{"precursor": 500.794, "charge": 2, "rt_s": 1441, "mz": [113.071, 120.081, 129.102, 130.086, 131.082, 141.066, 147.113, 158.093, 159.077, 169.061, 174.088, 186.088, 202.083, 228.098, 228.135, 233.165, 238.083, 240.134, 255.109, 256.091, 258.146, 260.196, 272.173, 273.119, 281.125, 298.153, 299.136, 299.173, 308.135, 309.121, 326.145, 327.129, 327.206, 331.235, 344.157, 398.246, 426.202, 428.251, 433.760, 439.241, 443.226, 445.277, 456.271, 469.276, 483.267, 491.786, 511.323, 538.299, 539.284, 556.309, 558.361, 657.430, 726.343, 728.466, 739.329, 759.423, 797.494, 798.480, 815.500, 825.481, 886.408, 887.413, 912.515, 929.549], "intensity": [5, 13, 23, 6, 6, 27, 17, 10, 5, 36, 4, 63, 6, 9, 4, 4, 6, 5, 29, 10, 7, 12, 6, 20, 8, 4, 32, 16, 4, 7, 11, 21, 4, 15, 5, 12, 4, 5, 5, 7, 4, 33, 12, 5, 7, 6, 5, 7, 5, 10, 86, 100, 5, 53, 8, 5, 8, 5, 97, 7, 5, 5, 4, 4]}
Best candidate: ANSAVLNALK - very strong, 99%
Modified residues: none | Elemental formula: C43H77N13O14 | Calculated monoisotopic mass: 999.5713 Da | Share of listed intensity explained: 82% | Bonds covered: 9 of 9 | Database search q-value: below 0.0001
Identified fragments:
y6 657.430
y8 815.500
y5 558.361
b2 186.088
y7 728.466
b2-NH3 169.061
y4 445.277
b3-H2O 255.109
int(SA-H2O) 141.066
y1-H2O 129.102
b4-NH3 327.129
b3 273.119
y1 147.113
int(LNA) 299.173
y3 331.235
y9-H2O^2 456.271
y2 260.196
b4-H2O 326.145
a2 158.093
b6 556.309
b3-NH3 256.091
y8-H2O 797.494
int(SAV) 258.146
b6-H2O 538.299
y1-NH3 130.086
prec-H2O^2 491.786
int(SA-CO) 131.082
int(NS) 202.083
int(SAV-H2O) 240.134
b6-NH3 539.284
int(SA) 159.077
b4 344.157
y4-NH3 428.251
y8-NH3 798.480
int(LN) 228.135
y9-NH3 912.515
y9 929.549
b5-NH3 426.202
int(NS-CO) 174.088
b5 443.226

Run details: Species in the dataset: Cellulophaga lytica and Pseudosulfitobacter pseudonitzschiae. Recorded for this sample: material: cells from agar colonies; medium: RMAR agar (1.2% agar). Peptides were produced with trypsin as the protease. Fragmentation was carried out by HCD, with Orbitrap Exploris 480 as the instrument.